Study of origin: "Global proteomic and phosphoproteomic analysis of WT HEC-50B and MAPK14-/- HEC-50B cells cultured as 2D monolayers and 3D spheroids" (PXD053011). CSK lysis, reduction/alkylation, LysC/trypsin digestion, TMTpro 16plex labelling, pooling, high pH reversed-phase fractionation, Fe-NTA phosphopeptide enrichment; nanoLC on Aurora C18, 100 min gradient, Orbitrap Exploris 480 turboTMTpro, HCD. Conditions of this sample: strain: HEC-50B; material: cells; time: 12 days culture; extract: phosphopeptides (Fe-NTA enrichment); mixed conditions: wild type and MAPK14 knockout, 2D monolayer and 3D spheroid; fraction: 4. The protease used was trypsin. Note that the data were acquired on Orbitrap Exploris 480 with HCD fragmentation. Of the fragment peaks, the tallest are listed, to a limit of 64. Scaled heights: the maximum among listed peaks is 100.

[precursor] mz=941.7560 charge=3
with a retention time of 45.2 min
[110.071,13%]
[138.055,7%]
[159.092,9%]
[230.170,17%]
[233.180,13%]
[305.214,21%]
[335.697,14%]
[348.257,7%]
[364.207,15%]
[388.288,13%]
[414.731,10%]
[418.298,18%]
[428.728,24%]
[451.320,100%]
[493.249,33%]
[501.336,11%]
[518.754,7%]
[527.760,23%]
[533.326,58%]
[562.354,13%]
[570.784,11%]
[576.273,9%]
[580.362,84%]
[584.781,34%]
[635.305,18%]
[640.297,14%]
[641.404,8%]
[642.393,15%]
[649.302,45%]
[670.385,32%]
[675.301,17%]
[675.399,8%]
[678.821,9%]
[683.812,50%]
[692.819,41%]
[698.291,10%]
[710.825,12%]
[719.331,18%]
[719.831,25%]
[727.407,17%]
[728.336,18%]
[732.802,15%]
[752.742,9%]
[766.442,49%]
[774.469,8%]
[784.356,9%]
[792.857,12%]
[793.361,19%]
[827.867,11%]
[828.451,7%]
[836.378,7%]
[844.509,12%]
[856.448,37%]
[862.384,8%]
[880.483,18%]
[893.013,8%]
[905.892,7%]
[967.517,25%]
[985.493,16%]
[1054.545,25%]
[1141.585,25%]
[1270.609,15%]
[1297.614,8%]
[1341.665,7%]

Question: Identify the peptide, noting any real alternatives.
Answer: (tmtpro)-LDHGEES(ph)NESAESSSNWEK(tmtpro)
Assignment confidence: 0.99

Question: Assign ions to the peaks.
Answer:
- H immonium, 110.071
- W immonium, 159.092
- cleaved tag, 305.214
- b3++, 335.697
- b4++, 364.207
- b1, 418.298
- b5++, 428.728
- y1, 451.320
- b6++, 493.249
- b7-H3PO4++, 527.760
- b2, 533.326
- y2-H2O, 562.354
- y2, 580.362
- b8-H3PO4++, 584.781
- a3, 642.393
- b9-H3PO4++, 649.302
- b3, 670.385
- b10-H3PO4++, 692.819
- b9++, 698.291
- b4, 727.407
- b11-H3PO4++, 728.336
- b10-H2O++, 732.802
- y3, 766.442
- b12-H3PO4++, 792.857
- b12-H3PO4++ 13C, 793.361
- a5, 828.451
- b5, 856.448
- y4, 880.483
- y5, 967.517
- b6, 985.493
- y6, 1054.545
- y7, 1141.585
- y9, 1341.665

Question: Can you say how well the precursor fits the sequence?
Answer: The error is -2.4 ppm, given a calculated m/z of 941.7583.

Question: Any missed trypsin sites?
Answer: The peptide contains none.

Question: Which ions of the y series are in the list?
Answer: y1, y2, y3, y4, y5, y6, y7 and y9.

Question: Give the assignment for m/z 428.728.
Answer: It is b5++ at m/z 428.728: the first 5 residues (LDHGE), charge 2+.